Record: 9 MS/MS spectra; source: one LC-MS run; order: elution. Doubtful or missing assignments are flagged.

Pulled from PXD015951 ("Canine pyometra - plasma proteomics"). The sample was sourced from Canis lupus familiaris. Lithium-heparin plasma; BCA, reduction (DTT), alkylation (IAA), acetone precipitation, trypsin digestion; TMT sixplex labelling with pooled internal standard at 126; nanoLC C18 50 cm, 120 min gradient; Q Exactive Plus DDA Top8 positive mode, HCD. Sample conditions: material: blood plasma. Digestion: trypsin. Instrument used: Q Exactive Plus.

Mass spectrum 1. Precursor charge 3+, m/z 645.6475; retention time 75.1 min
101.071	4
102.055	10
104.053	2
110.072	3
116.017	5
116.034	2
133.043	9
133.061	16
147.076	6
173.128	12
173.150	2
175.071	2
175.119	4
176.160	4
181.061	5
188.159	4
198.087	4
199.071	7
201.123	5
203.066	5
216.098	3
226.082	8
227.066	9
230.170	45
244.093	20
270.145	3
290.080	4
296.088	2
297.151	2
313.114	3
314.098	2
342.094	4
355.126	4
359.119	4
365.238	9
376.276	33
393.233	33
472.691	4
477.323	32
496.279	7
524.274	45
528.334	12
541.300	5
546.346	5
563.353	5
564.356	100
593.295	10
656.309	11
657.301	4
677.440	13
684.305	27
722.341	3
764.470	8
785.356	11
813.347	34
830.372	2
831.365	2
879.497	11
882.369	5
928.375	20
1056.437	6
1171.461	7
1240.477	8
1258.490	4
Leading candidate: (tmt)-YMC(cam)EN(deam)QDSISTK(tmt) - 99%
Precursor neutral mass: 1933.921 Da
Order not fixed by the main ion series: none
Ions assigned:
ion	m/z
Q immonium	101.071
E immonium	102.055
M immonium	104.053
C(cam) immonium	133.043
int(SI-CO)	173.128
int(DS-CO)	175.071
int(SI)	201.123
int(DS)	203.066
int(N(deam)Q-CO)	216.098
whole tag	230.170
int(N(deam)Q)	244.093
int(C(cam)E)	290.080
int(N(deam)QD)	359.119
a1	365.238
y1	376.276
b1	393.233
y2	477.323
a2	496.279
b2	524.274
y3-H2O	546.346
y3	564.356
a3	656.309
y4	677.440
b3	684.305
y5	764.470
a4	785.356
b4	813.347
y6	879.497
b5	928.375
b6	1056.437
b7	1171.461
b8-H2O	1240.477
b8	1258.490

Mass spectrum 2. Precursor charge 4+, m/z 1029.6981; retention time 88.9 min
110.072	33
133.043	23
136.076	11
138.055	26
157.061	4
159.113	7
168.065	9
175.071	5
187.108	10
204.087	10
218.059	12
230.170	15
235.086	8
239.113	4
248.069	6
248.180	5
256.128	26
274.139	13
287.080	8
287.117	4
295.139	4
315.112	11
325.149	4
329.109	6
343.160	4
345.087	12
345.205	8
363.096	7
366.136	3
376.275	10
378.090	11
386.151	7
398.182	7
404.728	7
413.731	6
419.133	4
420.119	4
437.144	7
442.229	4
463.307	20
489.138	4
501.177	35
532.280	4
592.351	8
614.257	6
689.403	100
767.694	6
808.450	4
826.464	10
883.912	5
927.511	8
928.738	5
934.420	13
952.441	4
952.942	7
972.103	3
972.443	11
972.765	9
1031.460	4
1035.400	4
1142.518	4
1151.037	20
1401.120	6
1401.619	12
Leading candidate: DSC(cam)GC(cam)YSVSSVLPGC(cam)ADPWNHGDTFSC(cam)TATHPESK(tmt) - 90%
Precursor neutral mass: 4114.763 Da
Order not fixed by the main ion series: D1-C3, C5-V11, P13-D17, P18-N20, G22-A29
Ions assigned:
ion	m/z
H immonium	110.072
C(cam) immonium	133.043
Y immonium	136.076
int(SV-CO)	159.113
a2	175.071
int(SV)	187.108
int(C(cam)G)	218.059
whole tag	230.170
int(TH)	239.113
int(SC(cam))	248.069
int(SVS-H2O)	256.128
int(SVS)	274.139
int(PGC(cam))	315.112
b3-H2O	345.087
y4(2+)	345.205
b3	363.096
y1	376.275
int(C(cam)GC(cam))	378.090
int(PGC(cam)A)	386.151
int(PWN)	398.182
y5-H2O(2+)	404.728
y5(2+)	413.731
b4	420.119
y2	463.307
int(PGC(cam)AD)	501.177
y3	592.351
y4	689.403
y18(3+)	767.694
y5-H2O	808.450
y5	826.464
y14(2+)	883.912
y6	927.511
y23(3+)	934.420
y15(2+)	952.441
y15(2+)+i	952.942
y24(3+)	972.103
y24(3+)+i	972.443
y18-NH3(2+)	1142.518
y18(2+)	1151.037
y23(2+)	1401.120
y23(2+)+i	1401.619

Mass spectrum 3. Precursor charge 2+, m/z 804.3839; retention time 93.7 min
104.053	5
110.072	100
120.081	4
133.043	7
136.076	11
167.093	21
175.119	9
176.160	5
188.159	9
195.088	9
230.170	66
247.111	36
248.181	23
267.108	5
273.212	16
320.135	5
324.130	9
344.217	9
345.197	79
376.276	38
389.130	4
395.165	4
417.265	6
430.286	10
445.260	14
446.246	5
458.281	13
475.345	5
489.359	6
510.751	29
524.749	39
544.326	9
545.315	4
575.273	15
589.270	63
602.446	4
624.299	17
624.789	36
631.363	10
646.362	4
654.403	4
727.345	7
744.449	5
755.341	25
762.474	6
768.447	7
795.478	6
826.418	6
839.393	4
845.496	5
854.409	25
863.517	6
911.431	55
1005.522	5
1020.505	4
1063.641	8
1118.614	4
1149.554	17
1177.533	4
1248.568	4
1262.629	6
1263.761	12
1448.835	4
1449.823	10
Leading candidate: (tmt)-FSC(cam)MVGHEALPM - 99%
Precursor neutral mass: 1606.753 Da
Order not fixed by the main ion series: F1-C3, P11-M12
Ions assigned:
ion	m/z
M immonium	104.053
H immonium	110.072
F immonium	120.081
C(cam) immonium	133.043
int(GH-CO)	167.093
int(GH)	195.088
whole tag	230.170
y2	247.111
int(HE)	267.108
int(GHE)	324.130
int(GHEA)	395.165
b7(2+)	524.749
b8(2+)	589.270
b3	624.299
b9(2+)	624.789
a4	727.345
b4	755.341
a5	826.418
b5	854.409
b6	911.431
b8	1177.533
b9	1248.568

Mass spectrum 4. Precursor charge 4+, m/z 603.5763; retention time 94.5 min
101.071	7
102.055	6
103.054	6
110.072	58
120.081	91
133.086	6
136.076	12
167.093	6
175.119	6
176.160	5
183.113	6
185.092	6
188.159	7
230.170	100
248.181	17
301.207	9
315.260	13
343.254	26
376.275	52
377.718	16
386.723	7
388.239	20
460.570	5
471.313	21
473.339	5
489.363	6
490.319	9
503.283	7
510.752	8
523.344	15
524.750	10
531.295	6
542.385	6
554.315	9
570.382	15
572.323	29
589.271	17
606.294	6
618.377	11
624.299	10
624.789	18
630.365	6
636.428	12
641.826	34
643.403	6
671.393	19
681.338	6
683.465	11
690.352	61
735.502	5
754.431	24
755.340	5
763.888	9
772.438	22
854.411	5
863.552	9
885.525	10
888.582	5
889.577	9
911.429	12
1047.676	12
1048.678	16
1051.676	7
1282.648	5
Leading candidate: (tmt)-ASPSVTLFPPSSEELGANK(tmt) and a sodium ion in place of a proton (+21.982 Da), position not fixed by the fragments - 90%
Precursor neutral mass: 2410.276 Da
Ions assigned:
ion	m/z
E immonium	102.055
F immonium	120.081
int(SP)	185.092
whole tag	230.170
b1	301.207
y1	376.275
b2	388.239
y2	490.319
b4-H2O	554.315
b4	572.323
y4	618.377
y10(2+)	641.826
b5	671.393
y11(2+)	690.352
b6-H2O	754.431
y12(2+)	763.888
b6	772.438
b7	885.525
y10	1282.648

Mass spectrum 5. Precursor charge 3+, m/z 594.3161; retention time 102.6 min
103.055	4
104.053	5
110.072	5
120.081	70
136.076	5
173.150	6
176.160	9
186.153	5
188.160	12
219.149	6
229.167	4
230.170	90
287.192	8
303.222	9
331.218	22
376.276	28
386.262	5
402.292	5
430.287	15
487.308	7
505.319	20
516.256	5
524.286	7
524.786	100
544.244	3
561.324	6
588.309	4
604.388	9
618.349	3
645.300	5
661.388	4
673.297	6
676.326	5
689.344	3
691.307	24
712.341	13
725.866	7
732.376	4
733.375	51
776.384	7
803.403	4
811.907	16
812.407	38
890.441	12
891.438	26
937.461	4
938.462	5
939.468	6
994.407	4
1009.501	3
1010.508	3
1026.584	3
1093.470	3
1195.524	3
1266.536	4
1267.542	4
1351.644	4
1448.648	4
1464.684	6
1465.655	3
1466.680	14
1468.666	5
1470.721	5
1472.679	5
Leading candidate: unknown
Precursor neutral mass: 1779.926 Da

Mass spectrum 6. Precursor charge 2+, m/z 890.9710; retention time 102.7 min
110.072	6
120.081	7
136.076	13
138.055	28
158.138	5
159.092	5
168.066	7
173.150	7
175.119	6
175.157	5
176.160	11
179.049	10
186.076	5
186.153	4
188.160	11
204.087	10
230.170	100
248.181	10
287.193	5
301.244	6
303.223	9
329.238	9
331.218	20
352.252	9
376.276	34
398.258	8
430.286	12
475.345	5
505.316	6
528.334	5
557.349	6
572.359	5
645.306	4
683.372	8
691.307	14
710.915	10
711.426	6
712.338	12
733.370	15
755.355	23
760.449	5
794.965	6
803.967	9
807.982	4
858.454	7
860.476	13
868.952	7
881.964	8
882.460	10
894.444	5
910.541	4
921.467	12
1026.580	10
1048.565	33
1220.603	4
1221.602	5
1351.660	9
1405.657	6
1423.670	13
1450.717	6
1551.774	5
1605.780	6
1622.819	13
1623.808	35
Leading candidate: (tmt)-TVMGDFGAFVEK(tmt) with a sodium ion in place of a proton (+21.982 Da) (unlocalised) - 90%
Precursor neutral mass: 1779.927 Da
Ions assigned:
ion	m/z
F immonium	120.081
whole tag	230.170
a1	303.223
b1	331.218
y1	376.276
b2	430.286
y2	505.316
b5	755.355
precursor-H2O(2+)	881.964
precursor-NH3(2+)	882.460
y7	1026.580
y9	1220.603
y9+i	1221.602
y10	1351.660
b11	1405.657
y11	1450.717

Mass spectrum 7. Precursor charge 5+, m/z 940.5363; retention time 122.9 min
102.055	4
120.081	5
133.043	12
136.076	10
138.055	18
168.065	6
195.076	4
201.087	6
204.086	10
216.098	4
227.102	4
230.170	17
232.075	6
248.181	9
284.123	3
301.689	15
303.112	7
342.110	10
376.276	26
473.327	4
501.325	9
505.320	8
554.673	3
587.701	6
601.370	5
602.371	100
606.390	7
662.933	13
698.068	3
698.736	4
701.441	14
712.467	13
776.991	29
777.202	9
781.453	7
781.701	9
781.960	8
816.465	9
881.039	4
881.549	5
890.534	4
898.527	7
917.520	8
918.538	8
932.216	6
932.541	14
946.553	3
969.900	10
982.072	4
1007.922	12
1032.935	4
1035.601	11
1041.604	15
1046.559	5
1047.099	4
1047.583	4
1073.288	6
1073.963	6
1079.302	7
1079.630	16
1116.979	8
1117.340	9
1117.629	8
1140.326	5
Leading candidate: (tmt)-DTVVK(tmt)PLLVEPEGIEK(tmt)EETLNTLLC(cam)AAETDVPEK(tmt) picked at isotope +2 - 85%; or (tmt)-DTVVK(tmt)PLLVEPEGIEK(tmt)EETLN(deam)TLLC(cam)AAETDVPEK(tmt) picked at isotope +1 - 5%
A deamidated peptide is hard to tell from a heavier isotope of the unmodified one.
Precursor neutral mass: 4697.645 Da (M+2 peak)
Order not fixed by the main ion series: D1-K5, P6-L7, P11-G13, I14-E18, C25-A27
Ions assigned, taking the likeliest candidate:
ion	m/z
E immonium	102.055
C(cam) immonium	133.043
int(AE)	201.087
int(NT)	216.098
int(EP)	227.102
whole tag	230.170
int(C(cam)A)	232.075
int(PEG)	284.123
y3(2+)	301.689
int(C(cam)AA)	303.112
y1	376.276
b5(2+)	501.325
y2	505.320
y3	602.371
b7(2+)	606.390
b8(2+)	662.933
y4	701.441
b9(2+)	712.467
b10(2+)	776.991
y5	816.465
b12-H2O(2+)	881.039
b18(3+)	898.527
y6	917.520
b13(2+)	918.538
b19(3+)	932.216
b20(3+)	969.900
b21(3+)	1007.922
b22(3+)	1041.604
y7	1046.559
b23(3+)	1079.302
b23(3+)+i	1079.630
b24(3+)	1116.979

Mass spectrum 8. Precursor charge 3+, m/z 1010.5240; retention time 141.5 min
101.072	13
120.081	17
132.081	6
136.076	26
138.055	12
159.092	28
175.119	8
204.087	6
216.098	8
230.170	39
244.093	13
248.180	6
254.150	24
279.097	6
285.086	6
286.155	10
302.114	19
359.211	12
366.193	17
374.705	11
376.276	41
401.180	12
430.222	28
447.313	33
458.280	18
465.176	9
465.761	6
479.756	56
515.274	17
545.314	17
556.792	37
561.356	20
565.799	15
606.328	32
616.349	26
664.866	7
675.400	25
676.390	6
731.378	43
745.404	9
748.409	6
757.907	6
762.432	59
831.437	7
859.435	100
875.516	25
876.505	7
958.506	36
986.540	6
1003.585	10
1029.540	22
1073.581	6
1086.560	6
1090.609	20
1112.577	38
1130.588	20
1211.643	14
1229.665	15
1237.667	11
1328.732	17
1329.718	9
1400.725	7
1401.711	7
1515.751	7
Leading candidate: (tmt)-EVSADQVATVVWDYFSQLSNNAK(tmt) - 99%
Precursor neutral mass: 3028.550 Da
Order not fixed by the main ion series: none
Ions assigned:
ion	m/z
Q immonium	101.072
F immonium	120.081
Y immonium	136.076
W immonium	159.092
int(SQ)	216.098
whole tag	230.170
int(DQ)	244.093
int(DY)	279.097
int(VW)	286.155
int(WD)	302.114
b1	359.211
y1	376.276
int(VWD)	401.180
y2	447.313
b2	458.280
int(WDY)	465.176
b3	545.314
y3	561.356
b4	616.349
y4	675.400
b5	731.378
y5-NH3	745.404
y5	762.432
a6	831.437
b6	859.435
y6	875.516
b7	958.506
y7-NH3	986.540
y7	1003.585
b8	1029.540
y8-NH3	1073.581
y8	1090.609
b9-H2O	1112.577
b9	1130.588
b10-H2O	1211.643
b10	1229.665
y9	1237.667
b11	1328.732
y10	1400.725
y11	1515.751

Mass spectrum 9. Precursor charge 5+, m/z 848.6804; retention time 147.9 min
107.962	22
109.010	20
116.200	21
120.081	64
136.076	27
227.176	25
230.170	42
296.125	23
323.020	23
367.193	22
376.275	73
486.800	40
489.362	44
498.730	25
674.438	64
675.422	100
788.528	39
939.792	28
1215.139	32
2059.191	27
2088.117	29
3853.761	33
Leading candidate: (tmt)-AIFILNEANNLGLLDPESVSLIILVSDGDPTVGELK(tmt) picked at isotope +2 - 45%
Precursor neutral mass: 4238.366 Da (M+2 peak)
Ions assigned:
ion	m/z
F immonium	120.081
int(IL)	227.176
whole tag	230.170
y1	376.275
y7(2+)	486.800
y2	489.362
b4	674.438
y4	675.422